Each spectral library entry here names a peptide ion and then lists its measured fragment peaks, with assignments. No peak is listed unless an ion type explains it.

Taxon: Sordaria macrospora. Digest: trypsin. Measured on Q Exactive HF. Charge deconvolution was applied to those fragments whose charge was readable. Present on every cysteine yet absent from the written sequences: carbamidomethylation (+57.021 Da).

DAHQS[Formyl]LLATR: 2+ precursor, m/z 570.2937
86.0971 0.23 [imm(L/I)]; 101.0715 0.07 [imm(Q)]; 110.0719 0.94 [imm(H)]; 159.0768 0.09 [a2]; 175.1195 0.35 [y1]; 209.1042 0.13 [AH internal]
266.1252 0.15 [HQ internal]; 306.1194 0.19 [b3-H2O]; 324.1307 0.45 [b3]; 347.2040 0.11 [y3]; 452.1892 0.09 [b4]; 561.2863 0.07 [p-H2O 2+]
561.7823 0.16 [p-NH3 2+]; 573.3700 0.08 [y5]; 688.4005 0.62 [y6]; 799.4340 0.14 [y7-NH3]; 816.4601 0.77 [y7]; 953.5212 1.00 [y8]
1024.5592 0.16 [y9]; 1139.5768 0.80 [p]
Conf.: 90%

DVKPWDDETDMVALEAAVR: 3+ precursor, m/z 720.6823
157.1338 0.05 [AL-CO internal]; 159.0922 0.07 [imm(W)]; 175.1194 0.27 [y1]; 185.1296 0.07 [AL internal]; 187.1082 0.16 [a2]; 215.1025 0.05 [b2]
215.1395 0.27 [LE-CO internal]; 243.1340 0.13 [LE internal]; 257.1613 0.05 [y2-NH3]; 274.1879 0.17 [y2]; 314.1725 0.10 [ALE internal]; 345.2248 0.07 [y3]
416.2615 0.31 [y4]; 514.1941 0.06 [PWDD internal]; 545.3062 0.46 [y5]; 658.3916 0.47 [y6]; 729.4269 1.00 [y7]; 741.3580 0.05 [b6]
828.4979 0.28 [y8]; 1074.5536 0.05 [y10]; 1201.5034 0.43 [b10]; 1332.5449 0.15 [b11]
Conf.: 99%

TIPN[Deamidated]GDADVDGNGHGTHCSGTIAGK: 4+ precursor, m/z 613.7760
186.1246 0.07 [y2-H2O]; 187.1099 0.07 [y2-NH3]; 187.1446 1.00 [a2]; 204.1348 0.19 [y2]; 213.0870 0.05 [PN[Deamidated] internal]; 215.1394 0.16 [b2]
275.1720 0.27 [y3]; 288.0840 0.05 [N[Deamidated]GD internal]; 359.1205 0.05 [N[Deamidated]GDA internal]; 385.1363 0.09 [PN[Deamidated]GD internal]; 388.2552 0.06 [y4]; 546.3298 0.09 [y6]
633.3617 0.17 [y7]; 784.8484 0.11 [y16 2+]; 793.3922 0.17 [y8]; 825.8712 0.06 [y17-NH3 2+]; 834.3859 0.06 [y17 2+]; 930.4533 0.10 [y9]
1088.5176 0.22 [y11]; 1282.5970 0.30 [y13]; 1436.6431 0.16 [y15-NH3]; 1551.6663 0.22 [y16-NH3]; 1853.8044 0.09 [y19]; 2025.8623 0.13 [y21]
2140.9072 0.15 [y22]; 2219.9507 0.07 [y23-H2O]; 2237.9521 0.62 [y23]
Conf.: 85%